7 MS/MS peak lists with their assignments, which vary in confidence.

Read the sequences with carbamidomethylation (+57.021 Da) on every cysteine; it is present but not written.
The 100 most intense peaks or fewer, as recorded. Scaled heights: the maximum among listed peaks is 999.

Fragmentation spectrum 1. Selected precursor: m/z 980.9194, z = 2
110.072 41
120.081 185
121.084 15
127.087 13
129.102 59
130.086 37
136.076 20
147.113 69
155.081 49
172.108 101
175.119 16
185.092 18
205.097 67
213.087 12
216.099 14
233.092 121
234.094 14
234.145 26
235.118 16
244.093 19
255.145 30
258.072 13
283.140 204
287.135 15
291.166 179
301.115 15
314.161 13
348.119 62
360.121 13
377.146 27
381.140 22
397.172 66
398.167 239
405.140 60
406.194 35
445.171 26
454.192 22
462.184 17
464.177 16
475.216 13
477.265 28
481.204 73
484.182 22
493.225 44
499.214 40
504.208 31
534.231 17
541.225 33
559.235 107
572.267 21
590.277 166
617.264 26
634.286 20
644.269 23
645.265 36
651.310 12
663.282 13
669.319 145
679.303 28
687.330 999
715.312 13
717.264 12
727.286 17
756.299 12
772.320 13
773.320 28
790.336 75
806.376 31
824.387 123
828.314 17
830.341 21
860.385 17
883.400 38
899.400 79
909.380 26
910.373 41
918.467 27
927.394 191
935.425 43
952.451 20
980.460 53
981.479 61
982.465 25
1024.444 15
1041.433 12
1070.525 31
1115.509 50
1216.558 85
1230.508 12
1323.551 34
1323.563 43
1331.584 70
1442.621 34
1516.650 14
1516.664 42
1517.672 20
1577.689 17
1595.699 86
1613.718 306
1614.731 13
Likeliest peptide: [+27.9949]-GFDPGQDTYQHPPSDGSK, 0.85
Error: +0.4 ppm; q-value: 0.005
Matched peaks: 147.11 -> y1, 234.15 -> y2, 291.17 -> y3, 406.19 -> y4, 493.23 -> y5, 590.28 -> y6, 687.33 -> y7, 824.39 -> y8, 952.45 -> y9, 1115.51 -> y10, 1216.56 -> y11, 1331.58 -> y12, 1516.66 -> y14, 1613.72 -> y15, 233.09 -> b2, 348.12 -> b3, 445.17 -> b4, 129.10 -> y1-18, 130.09 -> y1-17, 475.22 -> y5-18, 572.27 -> y6-18, 669.32 -> y7-18, 806.38 -> y8-18, 935.43 -> y9-17, 1442.62 -> y13-17, 1595.70 -> y15-18, 484.18 -> b5-18, 828.31 -> b8-18, 205.10 -> a2, 127.09 -> int(PG-28), 155.08 -> int(PG), 185.09 -> int(PS), 213.09 -> int(DP), 216.10 -> int(QD-28), 235.12 -> int(HP), 244.09 -> int(QD), 283.14 -> int(PGQ), 301.12 -> int(GQD), 397.17 -> int(PPSD), 398.17 -> int(DPGQ), 454.19 -> int(PPSDG), 499.21 -> int(PGQDT), 541.23 -> int(PPSDGS), 110.07 -> imm. H, 120.08 -> imm. F, 136.08 -> imm. Y, 121.08 -> imm. F 13C, 234.09 -> b2 13C, 1517.67 -> y14 13C, 1614.73 -> y15 13C

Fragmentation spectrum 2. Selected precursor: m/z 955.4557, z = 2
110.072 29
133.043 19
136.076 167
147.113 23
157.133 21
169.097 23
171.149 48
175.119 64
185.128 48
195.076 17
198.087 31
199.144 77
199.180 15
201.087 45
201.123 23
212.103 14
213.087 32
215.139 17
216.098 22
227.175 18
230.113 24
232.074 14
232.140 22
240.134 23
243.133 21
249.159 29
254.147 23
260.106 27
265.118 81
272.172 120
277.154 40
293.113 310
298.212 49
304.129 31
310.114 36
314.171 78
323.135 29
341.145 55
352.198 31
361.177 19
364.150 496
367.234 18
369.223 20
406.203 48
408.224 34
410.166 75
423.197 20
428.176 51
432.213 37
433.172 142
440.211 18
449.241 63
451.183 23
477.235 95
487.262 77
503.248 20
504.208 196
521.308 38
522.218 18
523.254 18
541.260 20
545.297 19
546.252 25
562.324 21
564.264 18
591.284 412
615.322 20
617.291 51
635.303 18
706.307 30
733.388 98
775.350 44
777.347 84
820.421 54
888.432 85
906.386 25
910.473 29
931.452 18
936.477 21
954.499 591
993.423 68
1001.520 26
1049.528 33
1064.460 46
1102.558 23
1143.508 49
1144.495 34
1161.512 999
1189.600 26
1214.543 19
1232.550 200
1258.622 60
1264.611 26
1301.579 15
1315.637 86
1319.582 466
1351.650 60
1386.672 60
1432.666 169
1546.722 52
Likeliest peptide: YEALLSAPASEADGQSSGR selected as M+1, 0.99
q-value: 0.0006
Matched peaks: 175.12 -> y1, 232.14 -> y2, 406.20 -> y4, 591.28 -> y6, 706.31 -> y7, 777.35 -> y8, 906.39 -> y9, 993.42 -> y10, 1064.46 -> y11, 1161.51 -> y12, 1232.55 -> y13, 1319.58 -> y14, 1432.67 -> y15, 293.11 -> b2, 364.15 -> b3, 477.24 -> b4, 1143.51 -> y12-18, 1144.50 -> y12-17, 1214.54 -> y13-18, 1301.58 -> y14-18, 265.12 -> a2, 449.24 -> a4, 157.13 -> int(AL-28), 169.10 -> int(AP), 185.13 -> int(AL), 198.09 -> int(QS-18), 199.18 -> int(LL-28), 201.09 -> int(EA), 201.12 -> int(LS), 216.10 -> int(QS), 227.18 -> int(LL), 240.13 -> int(APA), 298.21 -> int(ALL), 314.17 -> int(EAL), 136.08 -> imm. Y

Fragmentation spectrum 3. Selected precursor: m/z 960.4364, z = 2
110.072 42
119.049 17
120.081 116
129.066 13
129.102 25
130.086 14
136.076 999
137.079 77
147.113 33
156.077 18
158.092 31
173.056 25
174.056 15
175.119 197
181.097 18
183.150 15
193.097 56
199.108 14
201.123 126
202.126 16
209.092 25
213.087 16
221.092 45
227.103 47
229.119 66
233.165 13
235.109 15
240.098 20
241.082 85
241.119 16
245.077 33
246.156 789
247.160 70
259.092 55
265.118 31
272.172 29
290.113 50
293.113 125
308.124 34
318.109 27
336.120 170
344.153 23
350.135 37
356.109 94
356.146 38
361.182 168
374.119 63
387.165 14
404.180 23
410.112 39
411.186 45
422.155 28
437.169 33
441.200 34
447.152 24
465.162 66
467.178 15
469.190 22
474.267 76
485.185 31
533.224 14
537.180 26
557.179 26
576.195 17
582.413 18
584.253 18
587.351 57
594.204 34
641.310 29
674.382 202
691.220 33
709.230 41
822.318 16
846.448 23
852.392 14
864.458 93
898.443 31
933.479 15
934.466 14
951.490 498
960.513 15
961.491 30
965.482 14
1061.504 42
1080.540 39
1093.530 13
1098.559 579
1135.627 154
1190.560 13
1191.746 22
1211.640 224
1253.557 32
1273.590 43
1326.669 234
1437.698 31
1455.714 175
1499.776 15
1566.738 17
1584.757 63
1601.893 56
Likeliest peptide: DGYEEDLFSW[+3.9949]SLLDAR, 0.90
Error: -0.1 ppm; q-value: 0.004
Matched peaks: 175.12 -> y1, 246.16 -> y2, 361.18 -> y3, 474.27 -> y4, 587.35 -> y5, 674.38 -> y6, 864.46 -> y7, 951.49 -> y8, 1098.56 -> y9, 1211.64 -> y10, 1326.67 -> y11, 1455.71 -> y12, 1584.76 -> y13, 173.06 -> b2, 336.12 -> b3, 465.16 -> b4, 594.20 -> b5, 709.23 -> b6, 822.32 -> b7, 158.09 -> y1-17, 344.15 -> y3-17, 846.45 -> y7-18, 933.48 -> y8-18, 934.47 -> y8-17, 1080.54 -> y9-18, 1437.70 -> y12-18, 1566.74 -> y13-18, 318.11 -> b3-18, 447.15 -> b4-18, 576.20 -> b5-18, 691.22 -> b6-18, 308.12 -> a3, 437.17 -> a4, 193.10 -> int(GY-28), 201.12 -> int(SL), 221.09 -> int(GY), 229.12 -> int(DL), 235.11 -> int(FS), 241.08 -> int(EE-18), 245.08 -> int(ED), 259.09 -> int(EE), 265.12 -> int(YE-28), 293.11 -> int(YE), 350.14 -> int(GYE), 356.11 -> int(EED-18), 374.12 -> int(EED), 422.16 -> int(YEE), 537.18 -> int(YEED), 120.08 -> imm. F, 136.08 -> imm. Y, 137.08 -> imm. Y 13C, 202.13 -> int(SL) 13C, 247.16 -> y2 13C

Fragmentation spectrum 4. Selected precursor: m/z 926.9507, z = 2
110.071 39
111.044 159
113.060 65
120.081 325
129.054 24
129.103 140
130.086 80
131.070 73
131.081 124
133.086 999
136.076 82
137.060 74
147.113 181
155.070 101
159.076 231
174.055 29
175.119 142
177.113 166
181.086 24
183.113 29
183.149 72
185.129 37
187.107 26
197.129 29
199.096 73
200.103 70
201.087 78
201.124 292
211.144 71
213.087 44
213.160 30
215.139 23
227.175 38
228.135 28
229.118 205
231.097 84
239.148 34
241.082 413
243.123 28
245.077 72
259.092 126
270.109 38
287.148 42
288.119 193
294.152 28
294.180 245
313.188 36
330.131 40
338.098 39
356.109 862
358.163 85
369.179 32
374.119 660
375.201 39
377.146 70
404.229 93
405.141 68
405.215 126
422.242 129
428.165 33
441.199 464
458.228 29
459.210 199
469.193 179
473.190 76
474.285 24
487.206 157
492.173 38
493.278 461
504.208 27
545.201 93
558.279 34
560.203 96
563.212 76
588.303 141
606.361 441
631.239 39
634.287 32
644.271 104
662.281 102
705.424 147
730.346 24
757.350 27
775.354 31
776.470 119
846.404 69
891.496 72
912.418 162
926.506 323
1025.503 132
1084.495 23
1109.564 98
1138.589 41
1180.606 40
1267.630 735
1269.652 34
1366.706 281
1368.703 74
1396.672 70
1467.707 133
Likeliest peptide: EEDIVSAW[+15.9949]DSVLAQFK, 0.65
Matched peaks: 147.11 -> y1, 294.18 -> y2, 422.24 -> y3, 493.28 -> y4, 606.36 -> y5, 705.42 -> y6, 1109.56 -> y9, 1180.61 -> y10, 1267.63 -> y11, 1366.71 -> y12, 259.09 -> b2, 374.12 -> b3, 487.21 -> b4, 129.10 -> y1-18, 130.09 -> y1-17, 404.23 -> y3-18, 405.22 -> y3-17, 241.08 -> b2-18, 356.11 -> b3-18, 469.19 -> b4-18, 231.10 -> a2, 459.21 -> a4, 131.08 -> int(SA-28), 159.08 -> int(SA), 185.13 -> int(LA), 187.11 -> int(VS), 200.10 -> int(AQ), 201.12 -> int(DI-28), 213.16 -> int(IV), 229.12 -> int(DI), 245.08 -> int(ED), 313.19 -> int(LAQ), 358.16 -> int(EDI), 405.14 -> int(W[+15.9949]DS), 504.21 -> int(W[+15.9949]DSV), 120.08 -> imm. F

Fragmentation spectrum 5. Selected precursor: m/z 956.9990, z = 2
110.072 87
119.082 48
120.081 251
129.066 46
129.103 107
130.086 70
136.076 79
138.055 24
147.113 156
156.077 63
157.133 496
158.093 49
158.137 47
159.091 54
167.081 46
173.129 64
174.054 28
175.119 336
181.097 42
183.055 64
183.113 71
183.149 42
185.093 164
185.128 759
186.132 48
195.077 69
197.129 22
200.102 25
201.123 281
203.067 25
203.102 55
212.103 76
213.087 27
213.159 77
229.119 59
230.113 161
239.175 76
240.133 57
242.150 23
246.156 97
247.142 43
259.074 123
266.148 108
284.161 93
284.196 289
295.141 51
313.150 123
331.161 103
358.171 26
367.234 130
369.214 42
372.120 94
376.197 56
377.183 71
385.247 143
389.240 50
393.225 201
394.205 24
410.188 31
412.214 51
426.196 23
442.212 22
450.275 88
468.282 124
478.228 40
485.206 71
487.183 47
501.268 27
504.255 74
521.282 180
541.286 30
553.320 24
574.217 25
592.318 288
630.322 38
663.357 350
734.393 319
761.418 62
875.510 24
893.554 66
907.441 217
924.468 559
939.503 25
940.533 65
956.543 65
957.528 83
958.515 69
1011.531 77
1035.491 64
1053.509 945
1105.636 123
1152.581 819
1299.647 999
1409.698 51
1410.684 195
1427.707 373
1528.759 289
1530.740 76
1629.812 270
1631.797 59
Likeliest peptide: AIVTTQFVEW[+3.9949]AAAQFAR, 0.90
Error: -0.4 ppm; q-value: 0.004
Matched peaks: 175.12 -> y1, 246.16 -> y2, 393.23 -> y3, 521.28 -> y4, 592.32 -> y5, 663.36 -> y6, 734.39 -> y7, 924.47 -> y8, 1053.51 -> y9, 1152.58 -> y10, 1299.65 -> y11, 1427.71 -> y12, 1528.76 -> y13, 1629.81 -> y14, 185.13 -> b2, 284.20 -> b3, 385.25 -> b4, 761.42 -> b7, 158.09 -> y1-17, 376.20 -> y3-17, 504.26 -> y4-17, 907.44 -> y8-17, 1035.49 -> y9-18, 1409.70 -> y12-18, 1410.68 -> y12-17, 367.23 -> b4-18, 468.28 -> b5-18, 157.13 -> a2, 173.13 -> int(VT-28), 183.11 -> int(VT-18), 185.09 -> int(TT-18), 200.10 -> int(AQ), 201.12 -> int(VT), 203.10 -> int(TT), 212.10 -> int(TQ-18), 213.16 -> int(IV), 229.12 -> int(VE), 230.11 -> int(TQ), 247.14 -> int(FV), 313.15 -> int(TTQ-18), 331.16 -> int(TTQ), 377.18 -> int(TQF), 478.23 -> int(TTQF), 120.08 -> imm. F, 159.09 -> imm. W, 158.14 -> a2 13C, 186.13 -> b2 13C

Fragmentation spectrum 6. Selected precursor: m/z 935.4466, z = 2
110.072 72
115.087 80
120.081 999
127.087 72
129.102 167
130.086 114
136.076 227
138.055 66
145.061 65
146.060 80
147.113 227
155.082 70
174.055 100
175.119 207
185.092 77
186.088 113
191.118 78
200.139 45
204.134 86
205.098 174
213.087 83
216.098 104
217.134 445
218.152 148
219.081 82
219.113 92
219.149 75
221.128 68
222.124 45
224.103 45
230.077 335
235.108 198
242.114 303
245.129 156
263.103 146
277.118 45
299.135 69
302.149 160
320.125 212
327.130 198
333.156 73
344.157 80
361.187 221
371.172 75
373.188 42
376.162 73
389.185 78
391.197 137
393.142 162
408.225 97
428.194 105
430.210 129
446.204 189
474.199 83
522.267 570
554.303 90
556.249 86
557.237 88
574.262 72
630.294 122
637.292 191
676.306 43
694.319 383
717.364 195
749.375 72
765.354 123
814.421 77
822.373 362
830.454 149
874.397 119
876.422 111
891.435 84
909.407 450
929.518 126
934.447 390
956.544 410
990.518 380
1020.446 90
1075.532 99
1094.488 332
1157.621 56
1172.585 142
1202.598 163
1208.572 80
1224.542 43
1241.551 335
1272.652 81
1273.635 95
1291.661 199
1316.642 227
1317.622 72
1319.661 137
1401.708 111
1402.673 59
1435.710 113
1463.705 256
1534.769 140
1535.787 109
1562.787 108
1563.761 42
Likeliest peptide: DFGFEDDIVIYHLER selected as M+2, 0.95
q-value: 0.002
Matched peaks: 175.12 -> y1, 554.30 -> y4, 717.36 -> y5, 830.45 -> y6, 929.52 -> y7, 1157.62 -> y9, 1272.65 -> y10, 1401.71 -> y11, 263.10 -> b2, 320.13 -> b3, 1020.45 -> b9-18, 235.11 -> a2, 934.45 -> precursor^2, 110.07 -> imm. H, 120.08 -> imm. F, 136.08 -> imm. Y

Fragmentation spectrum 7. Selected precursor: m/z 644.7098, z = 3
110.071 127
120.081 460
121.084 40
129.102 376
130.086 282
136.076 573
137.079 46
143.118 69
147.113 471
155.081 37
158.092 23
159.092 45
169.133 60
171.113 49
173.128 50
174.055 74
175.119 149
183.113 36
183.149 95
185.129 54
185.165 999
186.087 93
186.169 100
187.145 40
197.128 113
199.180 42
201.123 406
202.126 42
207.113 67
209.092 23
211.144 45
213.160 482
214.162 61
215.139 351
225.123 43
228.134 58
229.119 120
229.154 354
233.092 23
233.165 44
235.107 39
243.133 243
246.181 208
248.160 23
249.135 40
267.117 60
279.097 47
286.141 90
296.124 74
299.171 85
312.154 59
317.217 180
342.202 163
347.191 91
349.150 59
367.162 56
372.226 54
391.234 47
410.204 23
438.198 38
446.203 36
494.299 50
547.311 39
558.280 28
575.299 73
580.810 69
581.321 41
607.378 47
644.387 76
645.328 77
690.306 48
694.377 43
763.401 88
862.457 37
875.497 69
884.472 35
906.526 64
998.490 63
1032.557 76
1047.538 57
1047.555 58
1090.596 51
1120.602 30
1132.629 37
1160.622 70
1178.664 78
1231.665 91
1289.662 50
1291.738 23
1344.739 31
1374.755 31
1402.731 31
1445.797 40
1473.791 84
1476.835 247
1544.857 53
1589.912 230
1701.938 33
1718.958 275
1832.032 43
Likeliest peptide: VLELGQLFRPGQYIAVK selected as M+1, 0.99
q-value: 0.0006
Matched peaks: 147.11 -> y1, 246.18 -> y2, 317.22 -> y3, 875.50 -> y8, 1178.66 -> y10, 1476.84 -> y13, 1589.91 -> y14, 1718.96 -> y15, 1832.03 -> y16, 213.16 -> b2, 342.20 -> b3, 129.10 -> y1-18, 130.09 -> y1-17, 229.15 -> y2-17, 581.32 -> y10-17^2, 1701.94 -> y15-17, 494.30 -> b5-18, 185.17 -> a2, 143.12 -> int(LG-28), 155.08 -> int(PG), 158.09 -> int(GQ-28), 171.11 -> int(LG), 185.13 -> int(IA), 186.09 -> int(GQ), 215.14 -> int(LE-28), 225.12 -> int(LE-18), 243.13 -> int(LE), 299.17 -> int(LGQ), 349.15 -> int(GQY), 446.20 -> int(PGQY), 120.08 -> imm. F, 136.08 -> imm. Y, 121.08 -> imm. F 13C, 137.08 -> imm. Y 13C, 186.17 -> a2 13C, 214.16 -> b2 13C

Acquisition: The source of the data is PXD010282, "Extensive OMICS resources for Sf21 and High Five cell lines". Species in the dataset: Spodoptera frugiperda and Trichoplusia ni. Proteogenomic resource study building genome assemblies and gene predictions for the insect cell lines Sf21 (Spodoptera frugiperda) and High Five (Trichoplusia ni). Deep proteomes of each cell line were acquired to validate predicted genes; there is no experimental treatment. Cell pellets lysed by sonication in RapiGest, reduced/alkylated, TCA precipitated, LysC/trypsin digested, HLB desalted, offline high-pH RP fractionation into 10 pooled fractions; nanoLC-MS/MS DDA HCD on Orbitrap Fusion Lumos. For digestion, trypsin was used. The peak lists were processed by MaxQuant, which moves fragments of known charge to their 1+ m/z.